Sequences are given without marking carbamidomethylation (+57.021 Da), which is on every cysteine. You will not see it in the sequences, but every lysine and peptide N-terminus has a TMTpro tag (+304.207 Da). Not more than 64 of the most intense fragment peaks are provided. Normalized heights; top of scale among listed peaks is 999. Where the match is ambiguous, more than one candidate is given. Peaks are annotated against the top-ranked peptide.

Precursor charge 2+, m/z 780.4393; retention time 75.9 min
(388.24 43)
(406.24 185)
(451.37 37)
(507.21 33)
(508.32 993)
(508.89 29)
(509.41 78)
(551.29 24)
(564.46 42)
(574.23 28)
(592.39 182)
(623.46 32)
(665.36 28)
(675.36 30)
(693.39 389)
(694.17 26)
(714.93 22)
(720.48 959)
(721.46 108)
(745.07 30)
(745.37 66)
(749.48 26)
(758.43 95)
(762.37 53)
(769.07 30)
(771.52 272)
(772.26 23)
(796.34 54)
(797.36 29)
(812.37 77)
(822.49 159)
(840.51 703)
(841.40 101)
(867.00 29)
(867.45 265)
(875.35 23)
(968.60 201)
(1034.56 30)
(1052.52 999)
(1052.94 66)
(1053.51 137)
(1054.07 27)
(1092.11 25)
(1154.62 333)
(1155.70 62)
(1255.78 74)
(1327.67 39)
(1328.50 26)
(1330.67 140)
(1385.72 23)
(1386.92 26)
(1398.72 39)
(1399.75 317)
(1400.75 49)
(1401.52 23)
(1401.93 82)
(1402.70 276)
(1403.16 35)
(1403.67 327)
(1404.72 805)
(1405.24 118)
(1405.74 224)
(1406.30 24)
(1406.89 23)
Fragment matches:
* 406.24 = b1
* 451.37 = y1
* 508.32 = y2
* 564.46 = a2
* 574.23 = b2-H2O
* 592.39 = b2
* 623.46 = y3
* 665.36 = a3
* 675.36 = b3-H2O
* 693.39 = b3
* 720.48 = y4
* 721.46 = y4 13C
* 771.52 = p-H2O++
* 822.49 = b4-H2O
* 840.51 = b4
* 841.40 = b4 13C
* 867.45 = y5
* 968.60 = y6
* 1034.56 = b6-H2O
* 1052.52 = b6
* 1154.62 = y7
* 1155.70 = y7 13C
Possible identities:
* TWTFPDGK: 0.99
Formula: C61[13C]14H112N12[15N]4O19
Mass error: -0.0 ppm
Bond coverage: 7 of 7
Source protein: Adenosylhomocysteinase (ahcY, A0ABY3WS63)
Organism: Streptomyces formicae
Peptide ends: one end was not made by the enzyme
Residues the ladder does not order: none

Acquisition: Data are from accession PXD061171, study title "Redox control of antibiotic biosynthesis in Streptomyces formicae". Taxonomy: Streptomyces formicae. The sample: material: whole-cell biomass; medium: SFM agar; time: 5 days growth. The proteins were cleaved with trypsin. Fragmentation: CID; instrument: Orbitrap Eclipse. Low-resolution MS/MS; allow 0.5 m/z on fragment masses.